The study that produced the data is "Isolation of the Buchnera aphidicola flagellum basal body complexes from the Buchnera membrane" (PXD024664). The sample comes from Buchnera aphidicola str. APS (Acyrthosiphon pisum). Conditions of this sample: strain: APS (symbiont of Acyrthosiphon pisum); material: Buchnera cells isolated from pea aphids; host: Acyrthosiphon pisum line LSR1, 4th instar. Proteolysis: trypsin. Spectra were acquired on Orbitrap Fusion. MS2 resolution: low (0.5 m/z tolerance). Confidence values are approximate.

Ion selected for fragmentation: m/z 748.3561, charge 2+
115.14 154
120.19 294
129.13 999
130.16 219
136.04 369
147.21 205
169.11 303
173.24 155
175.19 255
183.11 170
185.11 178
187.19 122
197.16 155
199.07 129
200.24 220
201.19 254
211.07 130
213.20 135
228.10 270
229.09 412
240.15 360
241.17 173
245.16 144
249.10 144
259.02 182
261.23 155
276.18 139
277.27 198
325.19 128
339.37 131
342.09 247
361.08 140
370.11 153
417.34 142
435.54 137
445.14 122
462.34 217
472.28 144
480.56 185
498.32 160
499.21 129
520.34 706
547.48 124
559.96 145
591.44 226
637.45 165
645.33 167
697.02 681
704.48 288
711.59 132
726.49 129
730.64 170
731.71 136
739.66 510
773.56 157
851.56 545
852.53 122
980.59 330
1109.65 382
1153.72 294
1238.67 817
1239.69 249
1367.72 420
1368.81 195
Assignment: KEEEEFLETWR (confidence 99%)
Modified residues: none; Elemental formula: C67H98N16O23; Monoisotopic mass: 1494.6991 Da; Mass error: -1.0 ppm; Share of listed intensity explained: 35%; Bond coverage: 9 of 10; Protein match: Chaperone protein HtpG (htpG, P57555); Location: 184-194
Explained peaks:
120.19  Imm-F
175.19  y1
240.15  b2-H2O
462.34  y3
498.32  b4-H2O
591.44  y4
645.33  b5
704.48  y5
739.66  p-H2O 2+
851.56  y6
852.53  y6 iso1
980.59  y7
1109.65  y8
1238.67  y9
1239.69  y9 iso1
1367.72  y10
1368.81  y10 iso1